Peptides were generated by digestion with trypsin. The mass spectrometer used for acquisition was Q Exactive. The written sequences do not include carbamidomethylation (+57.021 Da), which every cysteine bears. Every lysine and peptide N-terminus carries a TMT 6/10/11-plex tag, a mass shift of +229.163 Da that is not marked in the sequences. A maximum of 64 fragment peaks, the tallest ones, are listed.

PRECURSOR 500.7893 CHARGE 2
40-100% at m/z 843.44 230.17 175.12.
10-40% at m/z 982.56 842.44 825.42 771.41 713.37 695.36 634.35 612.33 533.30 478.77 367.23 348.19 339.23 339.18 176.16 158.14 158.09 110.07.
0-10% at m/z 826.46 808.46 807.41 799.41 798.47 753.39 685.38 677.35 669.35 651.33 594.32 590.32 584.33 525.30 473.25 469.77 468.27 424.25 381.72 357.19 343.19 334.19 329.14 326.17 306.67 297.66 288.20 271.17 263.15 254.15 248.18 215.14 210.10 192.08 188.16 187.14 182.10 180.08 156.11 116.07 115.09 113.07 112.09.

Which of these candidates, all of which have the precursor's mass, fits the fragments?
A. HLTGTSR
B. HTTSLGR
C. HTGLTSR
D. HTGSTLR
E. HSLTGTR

The answer is HTGSTLR, option D.

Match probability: 0.98
Matched peaks:
- 110.07: imm. H
- 112.09: imm. R-NH3
- 158.09: y1-NH3
- 175.12: y1
- 230.17: tag ion
- 271.17: y2-NH3
- 288.20: y2
- 297.66: b4-H2O 2+
- 306.67: b4 2+
- 339.23: a1
- 348.19: b5-H2O 2+
- 357.19: b5 2+
- 367.23: b1
- 468.27: b2
- 525.30: b3
- 533.30: y5
- 584.33: a4
- 594.32: b4-H2O
- 612.33: b4
- 634.35: y6
- 685.38: a5
- 695.36: b5-H2O
- 713.37: b5
- 826.46: b6